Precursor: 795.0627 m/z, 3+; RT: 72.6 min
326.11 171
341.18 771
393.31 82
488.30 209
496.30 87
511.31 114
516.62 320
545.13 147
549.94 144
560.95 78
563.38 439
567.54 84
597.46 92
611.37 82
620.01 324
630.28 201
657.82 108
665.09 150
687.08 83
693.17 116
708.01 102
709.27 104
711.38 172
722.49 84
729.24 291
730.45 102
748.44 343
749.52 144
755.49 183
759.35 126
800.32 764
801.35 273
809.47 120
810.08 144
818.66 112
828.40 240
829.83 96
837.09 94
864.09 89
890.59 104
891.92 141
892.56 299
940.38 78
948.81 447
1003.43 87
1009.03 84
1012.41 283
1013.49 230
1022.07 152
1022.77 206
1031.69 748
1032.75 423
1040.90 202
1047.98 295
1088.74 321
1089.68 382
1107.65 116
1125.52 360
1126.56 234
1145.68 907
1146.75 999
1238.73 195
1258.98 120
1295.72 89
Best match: EC[+57.0215]PPC[+71.0371]AAPDLLGGPSVFIFPPK
Assignment confidence: moderate, 70%
Measured neutral mass: 2382.166 Da
Fragment assignments: 341.18 (y3) | 488.30 (y4) | 563.38 (b10++) | 620.01 (b11++) | 630.28 (a5 or y12++) | 729.24 (b6) | 748.44 (y6) | 749.52 (y6 13C) | 800.32 (b7) | 801.35 (b7 13C) | 809.47 (b16-H2O++) | 818.66 (b16++) | 891.92 (b17++) | 940.38 (b18-NH3++) | 948.81 (b18++) | 1012.41 (b9) | 1013.49 (b9 13C) | 1022.07 (b19++) | 1031.69 (y9) | 1032.75 (y9 13C) | 1088.74 (y10) | 1125.52 (b10) | 1126.56 (b10 13C) | 1145.68 (y11) | 1295.72 (b12)

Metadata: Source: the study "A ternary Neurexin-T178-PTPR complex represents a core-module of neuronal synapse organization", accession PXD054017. The study covers Mus musculus and Rattus norvegicus. Experimental condition: material: brain membrane fraction; treatment: affinity purification with anti-CAC1A; method: Orbitrap Elite, CID top10. The protein sample was treated with trypsin for digestion. Fragmentation was done with CID. Low-resolution MS/MS; allow 0.5 m/z on fragment masses.